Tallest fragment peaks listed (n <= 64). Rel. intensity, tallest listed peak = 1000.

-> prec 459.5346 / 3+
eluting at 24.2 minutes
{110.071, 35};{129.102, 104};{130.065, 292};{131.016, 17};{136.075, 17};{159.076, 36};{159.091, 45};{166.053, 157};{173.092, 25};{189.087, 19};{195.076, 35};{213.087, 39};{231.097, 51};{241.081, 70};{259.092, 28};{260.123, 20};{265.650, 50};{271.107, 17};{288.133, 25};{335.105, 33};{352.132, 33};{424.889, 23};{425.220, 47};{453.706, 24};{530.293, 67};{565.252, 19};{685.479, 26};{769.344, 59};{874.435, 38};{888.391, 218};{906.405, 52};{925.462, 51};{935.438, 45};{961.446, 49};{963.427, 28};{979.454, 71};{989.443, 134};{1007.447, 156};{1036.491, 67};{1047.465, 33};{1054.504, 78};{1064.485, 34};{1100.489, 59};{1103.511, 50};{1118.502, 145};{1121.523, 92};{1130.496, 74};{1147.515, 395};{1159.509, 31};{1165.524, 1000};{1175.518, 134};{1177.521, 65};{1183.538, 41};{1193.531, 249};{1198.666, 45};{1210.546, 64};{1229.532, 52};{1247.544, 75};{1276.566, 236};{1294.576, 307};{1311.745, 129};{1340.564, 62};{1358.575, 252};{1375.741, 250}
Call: EEEDRKHTWM[+15.9949] 99%
Matched intensity: 24%
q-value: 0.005
Residues whose order the peaks leave open: E3-D4, R5-T8
Fragment ions:
166.053: y(1)+
352.132: y(2)+
874.435: y(6)+
1118.502: y(8)+
1247.544: y(9)+
259.092: b(2)+
288.133: y(2)-CH4SO+
925.462: y(7)-CH4SO+
1054.504: y(8)-CH4SO+
1100.489: y(8)-H2O+
1229.532: y(9)-H2O+
241.081: b(2)-H2O+
769.344: b(6)-H2O+
906.405: b(7)-H2O+
453.706: b(7)-H2O++
1007.447: b(8)-H2O+
1193.531: b(9)-H2O+
231.097: a(2)+
110.071: imm. H
159.091: imm. W

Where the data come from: The biological source of the sample is Homo sapiens. The sample: strain: C8166; material: T cell line cells; treatment: uninfected; extract: HLA class I-bound peptides (W6/32 immunoprecipitation). Digestion enzyme: none used. What were the spectra measured on? Orbitrap Fusion Lumos.